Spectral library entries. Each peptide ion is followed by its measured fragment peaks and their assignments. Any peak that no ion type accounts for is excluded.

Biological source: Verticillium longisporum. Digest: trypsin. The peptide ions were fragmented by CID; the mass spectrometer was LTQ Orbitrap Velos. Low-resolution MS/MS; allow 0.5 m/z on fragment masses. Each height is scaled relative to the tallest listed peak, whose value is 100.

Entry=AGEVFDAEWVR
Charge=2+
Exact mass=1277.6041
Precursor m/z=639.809
idx | m/e | RA | annotation
1 | 258.0 | 5 | b3
2 | 274.2 | 9 | y2
3 | 329.3 | 4 | a4
4 | 357.2 | 15 | b4
5 | 460.3 | 38 | y3
6 | 476.3 | 8 | a5
7 | 486.4 | 2 | b5-H2O
8 | 504.3 | 11 | b5
9 | 589.5 | 29 | y4
10 | 601.3 | 2 | b6-H2O
11 | 604.4 | 2 | y10²⁺
12 | 619.2 | 10 | b6
13 | 630.7 | 21 | precursor-H2O²⁺
14 | 660.4 | 28 | y5
15 | 672.4 | 2 | b7-H2O
16 | 690.3 | 9 | b7
17 | 775.4 | 43 | y6
18 | 801.4 | 3 | b8-H2O
19 | 819.3 | 9 | b8
20 | 922.4 | 100 | y7
21 | 987.4 | 3 | b9-H2O
22 | 1005.4 | 15 | b9
23 | 1021.6 | 16 | y8
24 | 1104.3 | 18 | b10
END
Reliability: 0.99

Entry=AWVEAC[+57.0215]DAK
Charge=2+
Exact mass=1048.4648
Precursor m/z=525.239
idx | m/e | RA | annotation
1 | 201.2 | 2 | y2-NH3
2 | 218.3 | 2 | y2
3 | 230.1 | 9 | a2
4 | 240.2 | 2 | b2-H2O
5 | 258.1 | 42 | b2
6 | 357.2 | 13 | b3
7 | 486.2 | 9 | b4
8 | 489.9 | 4 | y8²⁺
9 | 493.2 | 10 | y4
10 | 494.2 | 2 | y4 M+1
11 | 564.3 | 14 | y5
12 | 693.4 | 55 | y6
13 | 717.4 | 3 | b6
14 | 792.4 | 100 | y7
15 | 832.3 | 3 | b7
16 | 903.5 | 3 | b8
END
Reliability: 0.99

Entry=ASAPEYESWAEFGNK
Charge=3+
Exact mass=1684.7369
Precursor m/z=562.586
idx | m/e | RA | annotation
1 | 261.1 | 10 | y2
2 | 318.3 | 27 | y3
3 | 333.4 | 16 | y6²⁺
4 | 418.3 | 18 | b8²⁺
5 | 426.3 | 20 | y7²⁺
6 | 448.2 | 13 | y4-NH3
7 | 456.2 | 16 | b5
8 | 465.4 | 33 | y4
9 | 469.9 | 25 | y8²⁺
10 | 511.3 | 26 | b9²⁺
11 | 534.3 | 27 | y9²⁺
12 | 537.8 | 8 | b10-H2O²⁺
13 | 546.7 | 100 | b10²⁺
14 | 577.4 | 14 | y5-NH3
15 | 594.2 | 77 | y5
16 | 601.5 | 10 | b6-H2O
17 | 611.2 | 21 | b11²⁺
18 | 616.0 | 9 | y10²⁺
19 | 619.4 | 40 | b6
20 | 648.4 | 26 | y6-NH3
21 | 665.4 | 84 | y6
22 | 713.2 | 14 | b13²⁺
23 | 728.8 | 55 | y12²⁺
24 | 730.4 | 15 | b7-H2O
25 | 748.2 | 59 | b7
26 | 755.5 | 26 | y13-H2O²⁺
27 | 764.5 | 52 | y13²⁺
28 | 770.7 | 10 | b14²⁺
29 | 817.3 | 15 | b8-H2O
30 | 835.4 | 19 | b8
31 | 851.5 | 9 | y7
32 | 938.4 | 13 | y8
33 | 1221.4 | 17 | b11
END
Reliability: 0.99

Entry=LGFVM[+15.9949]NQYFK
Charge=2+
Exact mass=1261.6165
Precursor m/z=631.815
idx | m/e | RA | annotation
1 | 294.2 | 21 | y2
2 | 318.3 | 7 | b3
3 | 389.2 | 8 | a4
4 | 399.2 | 11 | b4-H2O
5 | 457.3 | 13 | y3
6 | 473.4 | 20 | y7²⁺
7 | 546.8 | 80 | y8²⁺
8 | 575.3 | 23 | y9²⁺
9 | 585.2 | 11 | y4
10 | 622.9 | 34 | precursor-H2O²⁺
11 | 661.2 | 6 | b6-NH3
12 | 699.3 | 42 | y5
13 | 700.3 | 13 | y5 M+1
14 | 806.3 | 11 | b7
15 | 846.3 | 100 | y6
16 | 847.2 | 38 | y6 M+1
17 | 945.4 | 39 | y7
18 | 946.3 | 18 | y7 M+1
19 | 1099.5 | 15 | b9-NH3
20 | 1116.4 | 10 | b9
END
Reliability: 0.99

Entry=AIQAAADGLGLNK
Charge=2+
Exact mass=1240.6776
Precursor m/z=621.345
idx | m/e | RA | annotation
1 | 261.2 | 19 | y2
2 | 301.3 | 15 | y6²⁺
3 | 313.1 | 24 | b3
4 | 374.2 | 13 | y3
5 | 431.2 | 89 | y4
6 | 526.4 | 50 | b6 or y5-H2O
7 | 529.6 | 40 | y11²⁺
8 | 601.5 | 57 | y6
9 | 612.6 | 100 | precursor-H2O²⁺
10 | 641.1 | 37 | b7
11 | 698.2 | 18 | b8
12 | 716.4 | 34 | y7
13 | 787.6 | 46 | y8
14 | 811.4 | 53 | b9
15 | 868.3 | 49 | b10
16 | 929.4 | 37 | y10
17 | 981.4 | 17 | b11
END
Reliability: 0.99

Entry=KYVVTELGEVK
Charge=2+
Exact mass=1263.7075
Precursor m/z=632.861
idx | m/e | RA | annotation
1 | 246.2 | 15 | y2
2 | 274.2 | 5 | b2-H2O
3 | 292.3 | 4 | b2
4 | 373.2 | 9 | b3-H2O
5 | 391.4 | 8 | b3
6 | 462.3 | 3 | a4
7 | 490.4 | 12 | b4
8 | 545.3 | 18 | y5
9 | 591.3 | 6 | b5
10 | 624.3 | 51 | precursor-H2O²⁺
11 | 656.4 | 3 | y6-H2O
12 | 674.5 | 11 | y6
13 | 702.4 | 3 | b6-H2O
14 | 720.4 | 15 | b6
15 | 775.5 | 38 | y7
16 | 776.5 | 8 | y7 M+1
17 | 833.4 | 7 | b7
18 | 874.5 | 50 | y8
19 | 875.5 | 10 | y8 M+1
20 | 890.4 | 5 | b8
21 | 973.5 | 71 | y9
22 | 1002.5 | 3 | b9-NH3
23 | 1019.4 | 48 | b9
24 | 1020.6 | 16 | b9 M+1
25 | 1118.6 | 10 | b10
26 | 1136.6 | 100 | y10
27 | 1137.7 | 30 | y10 M+1
END
Reliability: 0.99